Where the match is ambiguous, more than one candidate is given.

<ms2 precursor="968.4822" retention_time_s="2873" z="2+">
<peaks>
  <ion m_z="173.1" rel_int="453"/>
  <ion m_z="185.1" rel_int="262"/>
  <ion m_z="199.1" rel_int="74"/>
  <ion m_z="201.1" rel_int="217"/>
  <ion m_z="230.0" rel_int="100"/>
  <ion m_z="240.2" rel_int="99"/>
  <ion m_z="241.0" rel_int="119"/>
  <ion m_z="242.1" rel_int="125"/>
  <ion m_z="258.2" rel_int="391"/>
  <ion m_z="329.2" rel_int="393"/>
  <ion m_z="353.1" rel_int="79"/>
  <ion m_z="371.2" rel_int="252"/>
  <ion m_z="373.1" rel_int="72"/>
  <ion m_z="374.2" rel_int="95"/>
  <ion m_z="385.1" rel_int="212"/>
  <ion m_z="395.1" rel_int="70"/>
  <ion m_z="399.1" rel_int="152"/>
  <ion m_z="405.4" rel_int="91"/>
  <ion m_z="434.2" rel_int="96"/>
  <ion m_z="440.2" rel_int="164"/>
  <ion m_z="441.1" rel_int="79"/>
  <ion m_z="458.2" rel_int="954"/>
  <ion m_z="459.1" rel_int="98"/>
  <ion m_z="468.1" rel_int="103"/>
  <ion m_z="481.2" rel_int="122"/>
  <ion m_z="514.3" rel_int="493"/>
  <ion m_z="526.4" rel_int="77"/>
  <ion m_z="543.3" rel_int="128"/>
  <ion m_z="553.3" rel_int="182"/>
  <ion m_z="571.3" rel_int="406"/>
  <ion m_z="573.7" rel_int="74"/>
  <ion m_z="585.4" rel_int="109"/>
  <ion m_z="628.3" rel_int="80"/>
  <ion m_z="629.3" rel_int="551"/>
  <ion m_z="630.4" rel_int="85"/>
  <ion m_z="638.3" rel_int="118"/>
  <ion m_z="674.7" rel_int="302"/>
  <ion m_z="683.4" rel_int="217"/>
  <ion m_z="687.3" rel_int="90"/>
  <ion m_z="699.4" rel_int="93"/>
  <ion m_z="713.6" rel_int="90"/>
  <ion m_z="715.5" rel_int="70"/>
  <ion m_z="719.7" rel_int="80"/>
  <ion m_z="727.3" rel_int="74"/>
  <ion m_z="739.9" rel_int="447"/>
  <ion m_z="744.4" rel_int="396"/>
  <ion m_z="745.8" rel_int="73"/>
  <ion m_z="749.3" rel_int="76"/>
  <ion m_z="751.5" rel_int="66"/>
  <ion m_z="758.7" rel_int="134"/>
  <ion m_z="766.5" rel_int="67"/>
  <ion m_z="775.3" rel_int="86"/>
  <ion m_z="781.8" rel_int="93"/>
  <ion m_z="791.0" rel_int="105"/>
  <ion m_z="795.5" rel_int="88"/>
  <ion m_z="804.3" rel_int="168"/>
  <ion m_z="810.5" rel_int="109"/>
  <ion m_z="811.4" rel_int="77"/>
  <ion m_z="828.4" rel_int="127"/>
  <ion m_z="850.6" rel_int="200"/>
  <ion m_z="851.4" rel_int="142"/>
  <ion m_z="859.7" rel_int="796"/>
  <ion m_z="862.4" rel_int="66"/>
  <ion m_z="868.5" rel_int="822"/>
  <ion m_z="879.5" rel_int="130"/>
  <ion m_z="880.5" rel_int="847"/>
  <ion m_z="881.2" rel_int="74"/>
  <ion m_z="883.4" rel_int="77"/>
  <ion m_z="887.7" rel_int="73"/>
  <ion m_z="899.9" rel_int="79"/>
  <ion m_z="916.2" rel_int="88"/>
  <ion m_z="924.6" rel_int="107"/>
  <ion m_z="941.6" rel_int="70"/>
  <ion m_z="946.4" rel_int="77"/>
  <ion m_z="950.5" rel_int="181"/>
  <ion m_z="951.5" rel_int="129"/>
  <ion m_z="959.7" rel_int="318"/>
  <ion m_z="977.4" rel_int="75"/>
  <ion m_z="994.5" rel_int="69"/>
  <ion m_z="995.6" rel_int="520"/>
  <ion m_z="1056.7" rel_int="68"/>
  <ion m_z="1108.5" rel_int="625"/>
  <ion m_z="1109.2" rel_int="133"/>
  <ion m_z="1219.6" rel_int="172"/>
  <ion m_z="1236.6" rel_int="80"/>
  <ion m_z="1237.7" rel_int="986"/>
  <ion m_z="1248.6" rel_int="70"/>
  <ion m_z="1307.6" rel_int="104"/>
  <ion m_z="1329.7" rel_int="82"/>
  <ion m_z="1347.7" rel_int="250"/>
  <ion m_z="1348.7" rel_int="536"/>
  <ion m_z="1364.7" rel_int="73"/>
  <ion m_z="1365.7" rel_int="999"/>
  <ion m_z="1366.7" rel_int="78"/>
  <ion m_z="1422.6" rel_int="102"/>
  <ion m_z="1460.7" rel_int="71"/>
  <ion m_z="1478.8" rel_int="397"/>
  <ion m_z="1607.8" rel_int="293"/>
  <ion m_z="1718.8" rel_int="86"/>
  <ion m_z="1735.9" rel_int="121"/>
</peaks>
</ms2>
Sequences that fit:
  SIQEIQELDK[+8.0142]DDESLR[+10.0083]	0.99
Modifications: a heavy SILAC label on K10 and a heavy SILAC label on R16
Molecular formula: C67[13C]12H132N16[15N]6O33
Matched intensity: 67%
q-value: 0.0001
Interpreted peaks: y1 = 185.1 | y3 = 385.1 | y4 = 514.3 | y5 = 629.3 | y6 = 744.4 | y7 = 880.5 | y8 = 995.6 | y9 = 1108.5 | y10 = 1237.7 | y11 = 1365.7 | y11^2 = 683.4 | y12 = 1478.8 | y12^2 = 739.9 | y13 = 1607.8 | y14 = 1735.9 | y14^2 = 868.5 | b2 = 201.1 | b3 = 329.2 | b4 = 458.2 | b5 = 571.3 | b6 = 699.4 | b7 = 828.4 | b8 = 941.6 | b9 = 1056.7 | b11 = 1307.6 | b12 = 1422.6 | y6-17 = 727.3 | y7-18 = 862.4 | y8-18 = 977.4 | y10-18 = 1219.6 | y11-18 = 1347.7 | y11-17 = 1348.7 | y12-18 = 1460.7 | y13-18^2 = 795.5 | y14-17 = 1718.8 | y15-18^2 = 916.2 | b4-18 = 440.2 | b5-18 = 553.3 | b7-18 = 810.5 | a2 = 173.1 | a5 = 543.3 | prec-18^2 = 959.7 | b4+i = 459.1 | y5+i = 630.4 | y11+i = 1366.7

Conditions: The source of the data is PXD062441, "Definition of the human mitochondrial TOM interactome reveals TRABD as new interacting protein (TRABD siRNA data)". Organism of origin: Homo sapiens. The sample: strain: HEK293 Flp-In T-REx; material: whole cell lysate; medium: SILAC DMEM high glucose with 10% dialyzed FBS; time: 72 h after siRNA transfection; silac mix: TRABD siRNA versus non-targeting siRNA. The digestion used trypsin. The peptide ions were fragmented by HCD; the mass spectrometer was Orbitrap Ascend. Expect fragment mass errors of up to 0.5 m/z.